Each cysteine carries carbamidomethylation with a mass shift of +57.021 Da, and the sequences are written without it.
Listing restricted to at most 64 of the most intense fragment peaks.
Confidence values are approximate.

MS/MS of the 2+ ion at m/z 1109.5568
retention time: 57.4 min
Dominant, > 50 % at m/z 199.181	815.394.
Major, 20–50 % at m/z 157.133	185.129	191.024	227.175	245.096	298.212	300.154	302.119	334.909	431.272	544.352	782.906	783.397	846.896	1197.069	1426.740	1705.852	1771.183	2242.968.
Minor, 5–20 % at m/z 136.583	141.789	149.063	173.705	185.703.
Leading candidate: LLALDPM(ox)M(ox)EQEIEEIRQK
Reliability: 90%
Other candidates: none
Chemical formula: C94H160N24O33S2 | Calculated monoisotopic mass: 2217.1021 Da | Precursor mass error: -1.4 ppm | Share of listed intensity explained: 36% | Bond coverage: 5 of 17 | Neutral mass: 2217.099 Da
Peaks accounted for: 199.18 (a2), 227.18 (b2), 298.21 (b3), 300.15 (internal ALD), 431.27 (y3), 544.35 (y4), 846.90 (y13^2)

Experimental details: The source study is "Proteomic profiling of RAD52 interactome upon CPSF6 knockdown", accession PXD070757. The sample is from Homo sapiens. The sample: strain: HEK293T; material: cells; genotype: control shRNA; extract: anti-FLAG immunoprecipitation. Peptides were produced with trypsin as the protease. Recorded with HCD fragmentation (instrument: Q Exactive).